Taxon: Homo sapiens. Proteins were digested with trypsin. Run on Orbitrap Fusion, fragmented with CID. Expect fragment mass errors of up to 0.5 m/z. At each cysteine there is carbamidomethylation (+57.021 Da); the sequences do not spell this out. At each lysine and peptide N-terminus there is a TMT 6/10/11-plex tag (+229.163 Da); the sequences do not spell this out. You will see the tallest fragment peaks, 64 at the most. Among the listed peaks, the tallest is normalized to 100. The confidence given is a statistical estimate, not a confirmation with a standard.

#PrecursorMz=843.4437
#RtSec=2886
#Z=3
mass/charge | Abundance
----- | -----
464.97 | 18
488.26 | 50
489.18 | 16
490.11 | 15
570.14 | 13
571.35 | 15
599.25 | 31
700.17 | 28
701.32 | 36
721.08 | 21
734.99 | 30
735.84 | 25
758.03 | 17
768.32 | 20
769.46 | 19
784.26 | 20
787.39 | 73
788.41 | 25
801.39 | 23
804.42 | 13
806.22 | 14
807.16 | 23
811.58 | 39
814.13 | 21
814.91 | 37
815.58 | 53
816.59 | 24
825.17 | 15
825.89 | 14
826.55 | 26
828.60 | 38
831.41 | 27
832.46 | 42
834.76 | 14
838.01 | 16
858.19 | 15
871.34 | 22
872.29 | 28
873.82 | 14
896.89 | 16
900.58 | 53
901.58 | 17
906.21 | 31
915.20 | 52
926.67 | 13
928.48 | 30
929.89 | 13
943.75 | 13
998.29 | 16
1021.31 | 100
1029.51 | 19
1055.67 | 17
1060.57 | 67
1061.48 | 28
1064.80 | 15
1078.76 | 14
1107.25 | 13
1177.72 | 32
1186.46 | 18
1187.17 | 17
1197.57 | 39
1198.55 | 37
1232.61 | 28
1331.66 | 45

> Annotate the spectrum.
y4 488.26, y7 787.39, y8 900.58, y9 1060.57, y10 1197.57, y10 2+ 599.25, b5 701.32, b7 928.48, b10 1232.61, b11 1331.66, b12 2+ 734.99, b13 2+ 814.91, b14 2+ 871.34, b15 2+ 915.20, b17 2+ 1021.31, b18 2+ 1064.80, b20 2+ 1177.72, y4 iso1 489.18, y7 iso1 788.41, y8 iso1 901.58, y9 iso1 1061.48, y10 iso1 1198.55

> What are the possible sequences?
SLASLNLSGCVHCLSPDSLLR 0.99

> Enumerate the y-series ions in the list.
y4, y7, y8, y9 and y10.